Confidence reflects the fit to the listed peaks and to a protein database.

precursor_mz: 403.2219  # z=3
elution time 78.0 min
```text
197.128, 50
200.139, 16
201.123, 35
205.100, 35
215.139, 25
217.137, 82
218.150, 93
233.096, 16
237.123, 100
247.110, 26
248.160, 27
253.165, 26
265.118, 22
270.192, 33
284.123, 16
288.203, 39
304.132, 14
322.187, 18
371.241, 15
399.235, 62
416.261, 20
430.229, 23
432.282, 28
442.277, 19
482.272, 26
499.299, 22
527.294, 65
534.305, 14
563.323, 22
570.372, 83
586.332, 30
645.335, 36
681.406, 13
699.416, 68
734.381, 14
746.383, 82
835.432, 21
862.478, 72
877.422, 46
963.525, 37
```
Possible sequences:
- IMTYLRPDAK, probability 99%
Modified residues: none | Chemical formula: C54H90N14O15S | Theoretical neutral mass: 1206.6431 Da | Error: +0.7 ppm | Matched intensity: 35% | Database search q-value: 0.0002
Fragment annotation: y(2)-H2O at 200.139 | y(2)-NH3 at 201.123 | a(2) at 217.137 | y(2) at 218.150 | internal PDA at 284.123 | y(4) at 430.229 | y(8)++ at 482.272 | internal TYLR at 534.305 | y(5) at 586.332 | y(6)-H2O at 681.406 | y(6) at 699.416 | y(7) at 862.478 | y(8) at 963.525

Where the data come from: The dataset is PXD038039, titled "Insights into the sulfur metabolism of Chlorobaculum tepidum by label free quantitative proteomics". Species sampled: Chlorobaculum tepidum TLS. Proteins were subjected to digestion with trypsin. Fragmentation was carried out by HCD.